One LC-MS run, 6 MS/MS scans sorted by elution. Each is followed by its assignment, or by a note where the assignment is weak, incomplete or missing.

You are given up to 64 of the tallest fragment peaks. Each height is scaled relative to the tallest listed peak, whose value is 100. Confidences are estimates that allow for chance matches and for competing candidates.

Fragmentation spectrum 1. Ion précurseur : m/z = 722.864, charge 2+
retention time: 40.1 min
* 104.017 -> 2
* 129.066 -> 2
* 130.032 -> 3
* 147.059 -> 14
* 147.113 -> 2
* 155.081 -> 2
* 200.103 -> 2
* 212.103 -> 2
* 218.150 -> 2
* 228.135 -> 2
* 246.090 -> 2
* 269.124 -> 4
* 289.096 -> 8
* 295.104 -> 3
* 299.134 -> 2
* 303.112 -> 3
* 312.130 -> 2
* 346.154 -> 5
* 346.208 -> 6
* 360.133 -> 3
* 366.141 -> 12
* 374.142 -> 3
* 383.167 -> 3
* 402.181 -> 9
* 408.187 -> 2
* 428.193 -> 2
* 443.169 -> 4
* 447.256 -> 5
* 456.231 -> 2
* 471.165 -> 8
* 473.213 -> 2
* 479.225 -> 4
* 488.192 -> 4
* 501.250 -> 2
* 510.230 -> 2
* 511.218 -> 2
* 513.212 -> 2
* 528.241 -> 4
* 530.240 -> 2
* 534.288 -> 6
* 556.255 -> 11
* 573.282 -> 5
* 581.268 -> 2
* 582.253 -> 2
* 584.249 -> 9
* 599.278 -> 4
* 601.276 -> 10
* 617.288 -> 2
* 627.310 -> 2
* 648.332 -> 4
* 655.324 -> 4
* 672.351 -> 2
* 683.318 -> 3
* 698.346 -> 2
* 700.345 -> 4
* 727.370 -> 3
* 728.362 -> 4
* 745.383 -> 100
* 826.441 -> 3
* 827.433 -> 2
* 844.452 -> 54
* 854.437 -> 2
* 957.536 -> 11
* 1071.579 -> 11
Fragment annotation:
745.383: y8
844.452: y9
957.536: y10
1071.579: y11
601.276: b6
402.181: internal-C[+71.0371]NI
584.249: b6-NH3
289.096: internal-C[+71.0371]N
471.165: b5-NH3
534.288: y6
346.208: y4
573.282: a6
447.256: y5
488.192: b5
648.332: y7
728.362: y8-NH3
700.345: b7
528.241: internal-PNSTGA
727.370: y8-H2O
683.318: b7-NH3
303.112: internal-GAC[+71.0371]
360.133: internal-AC[+71.0371]N
826.441: y9-H2O
299.134: internal-PNS
200.103: b3
218.150: y2
129.066: b2
246.090: internal-AC[+71.0371]
672.351: a7
212.103: internal-PN
228.135: internal-NI
501.250: internal-C[+71.0371]NIV
827.433: y9-NH3
147.113: y1
Match: AGAC[+71.0371]NIVPNSTGAAK
Match confidence: 0.75
Runners-up: none

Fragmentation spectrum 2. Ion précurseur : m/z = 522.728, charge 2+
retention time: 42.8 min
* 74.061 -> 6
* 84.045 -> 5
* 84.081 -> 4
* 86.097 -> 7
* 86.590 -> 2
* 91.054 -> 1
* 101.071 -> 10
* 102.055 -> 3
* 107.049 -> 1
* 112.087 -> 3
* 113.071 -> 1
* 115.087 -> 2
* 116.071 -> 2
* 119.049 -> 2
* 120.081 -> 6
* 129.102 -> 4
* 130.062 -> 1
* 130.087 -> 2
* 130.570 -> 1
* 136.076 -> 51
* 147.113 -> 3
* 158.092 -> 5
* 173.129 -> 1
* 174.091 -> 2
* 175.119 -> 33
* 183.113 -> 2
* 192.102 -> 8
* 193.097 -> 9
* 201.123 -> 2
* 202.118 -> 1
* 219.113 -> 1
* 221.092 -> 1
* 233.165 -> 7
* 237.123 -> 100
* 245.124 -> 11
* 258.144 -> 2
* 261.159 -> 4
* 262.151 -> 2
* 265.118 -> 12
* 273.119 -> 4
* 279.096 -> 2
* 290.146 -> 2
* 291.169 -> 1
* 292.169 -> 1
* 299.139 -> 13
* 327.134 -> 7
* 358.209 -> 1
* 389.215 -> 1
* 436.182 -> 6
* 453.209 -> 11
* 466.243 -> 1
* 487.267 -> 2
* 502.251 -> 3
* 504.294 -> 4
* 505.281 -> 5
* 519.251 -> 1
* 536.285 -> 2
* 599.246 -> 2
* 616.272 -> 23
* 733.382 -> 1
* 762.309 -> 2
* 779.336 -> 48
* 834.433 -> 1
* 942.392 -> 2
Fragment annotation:
237.123: a2
136.076: Imm-Y
779.336: y5
175.119: y1
616.272: y4
299.139: internal-YY-CO
265.118: b2
453.209: y3
327.134: internal-YY
74.061: a1
436.182: y3-NH3
158.092: y1-NH3
273.119: y2-NH3
112.087: Imm-R-NH3
599.246: y4-NH3
290.146: y2
762.309: y5-NH3
942.392: y6
279.096: internal-YD
Match: TYYYYDR as its M+1 isotope
Match confidence: 0.99
Runners-up: none
Modified residues: none
From protein: Uncharacterized protein (PBR_1962, D8DWD2)

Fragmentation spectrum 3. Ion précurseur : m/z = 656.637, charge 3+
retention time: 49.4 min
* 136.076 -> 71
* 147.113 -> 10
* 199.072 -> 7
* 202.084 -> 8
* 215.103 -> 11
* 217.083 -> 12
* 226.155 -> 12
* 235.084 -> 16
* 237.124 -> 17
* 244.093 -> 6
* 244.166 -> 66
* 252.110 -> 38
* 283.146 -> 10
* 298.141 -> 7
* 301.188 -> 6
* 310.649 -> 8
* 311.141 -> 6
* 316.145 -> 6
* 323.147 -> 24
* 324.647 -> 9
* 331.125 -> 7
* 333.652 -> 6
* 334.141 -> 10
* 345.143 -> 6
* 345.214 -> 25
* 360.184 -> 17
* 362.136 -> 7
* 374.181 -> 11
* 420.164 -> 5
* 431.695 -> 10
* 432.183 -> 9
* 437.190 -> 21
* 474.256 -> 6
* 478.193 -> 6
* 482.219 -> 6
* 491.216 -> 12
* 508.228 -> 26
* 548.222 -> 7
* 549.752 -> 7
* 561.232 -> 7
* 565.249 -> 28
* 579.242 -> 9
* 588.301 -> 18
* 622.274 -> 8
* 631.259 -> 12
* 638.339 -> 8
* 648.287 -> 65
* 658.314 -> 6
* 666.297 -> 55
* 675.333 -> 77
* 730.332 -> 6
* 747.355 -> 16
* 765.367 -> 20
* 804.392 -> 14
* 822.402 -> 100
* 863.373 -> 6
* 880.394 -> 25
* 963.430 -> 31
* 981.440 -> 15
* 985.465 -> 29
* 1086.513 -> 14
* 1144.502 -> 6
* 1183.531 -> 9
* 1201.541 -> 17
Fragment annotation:
822.402: y7
675.333: y6
136.076: Imm-Y
244.166: y2
648.287: b7-H2O
666.297: b7
252.110: b2
963.430: b10-H2O
985.465: y8
565.249: b6
508.228: b5
880.394: b9
345.214: y3
323.147: b3
437.190: b4
765.367: b8
588.301: y5
1201.541: y10
747.355: b8-H2O
235.084: b2-NH3
981.440: b10
804.392: y7-H2O
1086.513: y9
226.155: y2-H2O
217.083: internal-DT
215.103: internal-VD
374.181: b8-H2O++
431.695: b9-H2O++
283.146: internal-YF-CO
147.113: y1
1183.531: y10-H2O
432.183: b9-NH3++
324.647: b7-H2O++
202.084: internal-SN
548.222: b6-NH3
199.072: internal-DT-H2O
331.125: internal-SNE
482.219: b10-H2O++
1144.502: b11
478.193: internal-FSNE
474.256: y4
863.373: b9-NH3
311.141: internal-YF
333.652: b7++
345.143: internal-NET
244.093: internal-NE
420.164: b4-NH3
Match: NHANAGTVDTYFSNETPK as its M+2 isotope
Match confidence: 0.99
Runners-up: none
Modified residues: none
From protein: Aminopeptidase (pepC, D8DUW6)

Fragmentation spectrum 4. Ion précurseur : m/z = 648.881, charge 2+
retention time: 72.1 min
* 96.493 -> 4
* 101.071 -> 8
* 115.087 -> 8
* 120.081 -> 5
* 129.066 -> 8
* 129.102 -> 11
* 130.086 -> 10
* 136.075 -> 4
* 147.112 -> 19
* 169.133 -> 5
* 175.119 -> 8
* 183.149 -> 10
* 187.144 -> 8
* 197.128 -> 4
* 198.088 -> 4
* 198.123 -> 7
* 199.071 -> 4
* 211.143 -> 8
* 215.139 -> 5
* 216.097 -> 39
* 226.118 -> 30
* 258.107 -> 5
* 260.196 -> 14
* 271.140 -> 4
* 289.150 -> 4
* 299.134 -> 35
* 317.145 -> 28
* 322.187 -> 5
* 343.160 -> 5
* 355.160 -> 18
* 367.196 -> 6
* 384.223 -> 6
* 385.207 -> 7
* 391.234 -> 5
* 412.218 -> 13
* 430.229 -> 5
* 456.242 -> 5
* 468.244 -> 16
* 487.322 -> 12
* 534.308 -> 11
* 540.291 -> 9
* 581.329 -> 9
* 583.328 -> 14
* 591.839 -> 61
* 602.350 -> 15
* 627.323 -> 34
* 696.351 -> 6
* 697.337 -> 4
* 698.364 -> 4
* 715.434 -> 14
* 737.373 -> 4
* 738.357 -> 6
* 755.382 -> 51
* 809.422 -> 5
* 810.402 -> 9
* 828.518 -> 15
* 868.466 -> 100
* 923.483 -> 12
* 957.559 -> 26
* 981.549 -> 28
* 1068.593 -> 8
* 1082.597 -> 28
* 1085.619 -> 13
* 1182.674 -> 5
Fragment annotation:
591.839: y10++
957.559: y8
147.112: y1
355.160: internal-PQE
468.244: b4
828.518: y7
602.350: y5
260.196: y2
583.328: y10-NH3++
715.434: y6
1085.619: y9
487.322: y4
923.483: b8
534.308: y9-H2O++
129.102: y1-H2O
183.149: a2
130.086: y1-NH3
581.329: b5
1068.593: y9-NH3
211.143: b2
101.071: Imm-Q
696.351: internal-PQELID
1182.674: y10
456.242: internal-LIDN
343.160: internal-IDN
Match: IPQELIDNIIK as its M+1 isotope
Match confidence: 0.99
Runners-up: none
Modified residues: none
From protein: Carboxyl-protease (ctp, D8DXM1)

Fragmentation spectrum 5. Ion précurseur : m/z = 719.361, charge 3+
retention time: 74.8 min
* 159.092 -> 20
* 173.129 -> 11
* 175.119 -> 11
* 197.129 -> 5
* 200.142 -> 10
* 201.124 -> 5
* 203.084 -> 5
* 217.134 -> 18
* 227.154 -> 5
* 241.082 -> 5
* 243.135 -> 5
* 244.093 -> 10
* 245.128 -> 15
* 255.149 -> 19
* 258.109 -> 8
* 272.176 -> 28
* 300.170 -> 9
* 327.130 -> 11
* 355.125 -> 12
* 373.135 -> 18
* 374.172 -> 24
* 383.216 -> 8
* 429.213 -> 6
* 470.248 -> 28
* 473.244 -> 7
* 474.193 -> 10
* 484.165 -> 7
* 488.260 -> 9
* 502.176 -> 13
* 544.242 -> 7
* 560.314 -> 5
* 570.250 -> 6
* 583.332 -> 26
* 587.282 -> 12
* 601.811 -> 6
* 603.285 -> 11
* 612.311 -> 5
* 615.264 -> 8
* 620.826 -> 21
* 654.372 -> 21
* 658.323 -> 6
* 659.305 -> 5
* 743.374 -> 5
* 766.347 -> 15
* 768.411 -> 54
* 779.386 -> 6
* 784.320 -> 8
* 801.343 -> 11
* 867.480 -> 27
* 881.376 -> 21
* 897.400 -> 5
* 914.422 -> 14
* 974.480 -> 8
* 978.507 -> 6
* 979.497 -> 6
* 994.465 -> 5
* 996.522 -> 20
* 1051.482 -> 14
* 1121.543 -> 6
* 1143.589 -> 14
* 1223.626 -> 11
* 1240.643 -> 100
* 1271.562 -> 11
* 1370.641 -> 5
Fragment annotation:
1240.643: y11
768.411: y7
272.176: a2
470.248: y4
867.480: y8
583.332: y5
374.172: internal-PFE
654.372: y6
620.826: y11++
996.522: y9
159.092: Imm-W
217.134: internal-PF-CO
373.135: internal-EDQ
245.128: internal-PF
914.422: b7
1143.589: y10
502.176: internal-EDQE
587.282: internal-PFEVN
355.125: internal-EDQ-H2O
801.343: b6
1223.626: y11-NH3
175.119: y1
173.129: internal-LS-CO
244.093: internal-DQ
300.170: b2
784.320: b6-NH3
383.216: y3
258.109: internal-QE
544.242: b4
979.497: y9-NH3
658.323: internal-PFEVNA
978.507: y9-H2O
429.213: b3
994.465: b8-NH3
612.311: y11-NH3++
897.400: b7-NH3
243.135: internal-LE
201.124: internal-LS
Match: WLEDQEIPFEVNALSAHR as its M+2 isotope
Match confidence: 0.99
Runners-up: none
Modified residues: none
From protein: N5-carboxyaminoimidazole ribonucleotide mutase (purE, D8DXG5)

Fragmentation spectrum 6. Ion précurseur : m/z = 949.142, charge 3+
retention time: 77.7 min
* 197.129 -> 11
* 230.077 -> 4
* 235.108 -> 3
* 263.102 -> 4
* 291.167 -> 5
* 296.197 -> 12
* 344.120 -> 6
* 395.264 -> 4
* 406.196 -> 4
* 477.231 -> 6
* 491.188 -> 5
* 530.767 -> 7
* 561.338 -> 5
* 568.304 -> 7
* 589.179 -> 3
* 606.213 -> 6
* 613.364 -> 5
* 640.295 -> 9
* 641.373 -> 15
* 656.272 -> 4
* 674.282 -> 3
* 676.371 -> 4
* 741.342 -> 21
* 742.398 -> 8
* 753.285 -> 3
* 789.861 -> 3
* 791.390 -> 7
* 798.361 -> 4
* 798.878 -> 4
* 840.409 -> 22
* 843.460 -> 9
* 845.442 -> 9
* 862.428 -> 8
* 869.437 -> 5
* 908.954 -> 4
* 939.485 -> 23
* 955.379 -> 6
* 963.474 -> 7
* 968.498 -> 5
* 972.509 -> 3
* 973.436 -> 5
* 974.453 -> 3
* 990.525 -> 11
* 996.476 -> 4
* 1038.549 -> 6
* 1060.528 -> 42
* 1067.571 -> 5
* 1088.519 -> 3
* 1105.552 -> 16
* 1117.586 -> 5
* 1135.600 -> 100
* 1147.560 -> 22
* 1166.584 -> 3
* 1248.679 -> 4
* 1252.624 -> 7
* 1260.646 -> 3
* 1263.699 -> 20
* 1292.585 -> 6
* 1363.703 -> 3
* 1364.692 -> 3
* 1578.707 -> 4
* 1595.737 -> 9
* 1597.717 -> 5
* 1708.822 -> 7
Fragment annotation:
1135.600: y11
939.485: y9
840.409: y8
741.342: y7
1105.552: b10
296.197: internal-PVV
197.129: internal-PV
990.525: b9
640.295: y6
843.460: b8
1595.737: b14
1252.624: b11
1708.822: b15
568.304: y11++
344.120: internal-NND
1038.549: y10
477.231: y5
491.188: internal-DFNN
1117.586: y11-H2O
291.167: y3
1248.679: y12
1578.707: b14-NH3
395.264: internal-PVVV
406.196: y4
230.077: internal-DN
263.102: internal-FD
235.108: internal-YA
1088.519: b10-NH3
1363.703: y13
972.509: b9-H2O
789.861: b14-NH3++
Match: KVADNITTFDFNNDIPVVVTYADGSK as its M+2 isotope
Match confidence: 0.99
Runners-up: none
Modified residues: none
From protein: Putative lipoprotein (PBR_1957, D8DWC7)

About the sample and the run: The sample was taken from Segatella baroniae B14. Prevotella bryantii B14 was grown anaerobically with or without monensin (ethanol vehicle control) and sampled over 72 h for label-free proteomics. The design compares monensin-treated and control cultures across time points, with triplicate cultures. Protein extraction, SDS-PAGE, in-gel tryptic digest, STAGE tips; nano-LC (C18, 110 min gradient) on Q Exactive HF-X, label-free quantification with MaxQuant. The sample: strain: B14; material: cells; medium: M2-B. Cleaved with trypsin. Dissociation method: HCD.